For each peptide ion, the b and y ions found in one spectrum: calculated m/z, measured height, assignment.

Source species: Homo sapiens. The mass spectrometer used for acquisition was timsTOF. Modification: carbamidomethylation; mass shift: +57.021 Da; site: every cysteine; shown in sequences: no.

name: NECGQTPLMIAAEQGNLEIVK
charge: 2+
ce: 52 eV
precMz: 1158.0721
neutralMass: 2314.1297
# mass/charge|int|annotation
404.12|0.27|b3
589.20|0.87|b5
690.25|0.51|b6
772.46|0.30|y7
900.39|0.97|b8
900.51|0.62|y8
1029.56|0.22|y9
1031.43|0.58|b9
1100.59|1.00|y10
1144.51|0.73|b10
1171.63|0.11|y11
1415.63|0.63|b13

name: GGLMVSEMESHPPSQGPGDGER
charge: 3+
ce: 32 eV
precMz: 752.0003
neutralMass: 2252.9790
# mass/charge|int|annotation
228.13|0.52|b3
359.17|0.21|b4
361.18|0.56|y3
458.24|0.35|b5
548.75|0.72|y11^2
630.28|0.41|y6
660.80|0.62|y13^2
674.32|0.34|b7
687.31|0.44|y7
725.32|0.28|y14^2
784.35|0.59|b15^2
790.84|0.91|y15^2
805.36|0.62|b8
855.36|0.67|y16^2
898.88|0.65|y17^2
934.40|0.27|b9
948.41|1.00|y18^2
999.45|0.22|y10
1013.93|0.54|y19^2
1096.50|0.63|y11

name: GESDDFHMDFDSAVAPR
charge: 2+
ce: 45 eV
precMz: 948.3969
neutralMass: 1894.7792
# mass/charge|int|annotation
343.21|0.78|y3
504.16|0.33|b5
788.28|1.00|b7
862.44|0.42|y8
919.33|0.40|b8
1034.35|0.85|b9
1108.51|0.34|y10
1553.58|0.36|b14

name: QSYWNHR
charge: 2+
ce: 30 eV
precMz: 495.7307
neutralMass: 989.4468
# mass/charge|int|annotation
312.18|0.68|y2
379.16|0.29|b3
426.22|0.95|y3
565.24|0.06|b4
612.30|0.99|y4
775.36|1.00|y5
816.34|0.39|b6
862.40|0.39|y6

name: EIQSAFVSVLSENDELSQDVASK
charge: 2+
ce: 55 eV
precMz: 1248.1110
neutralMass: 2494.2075
# mass/charge|int|annotation
305.18|1.00|y3
458.22|0.57|b4
676.33|0.24|b6
734.37|0.32|y7
775.40|0.58|b7
847.45|0.29|y8
961.50|0.14|b9
976.49|0.38|y9
1074.58|0.34|b10
1205.56|0.27|y11
1334.61|0.14|y12
1421.64|0.20|y13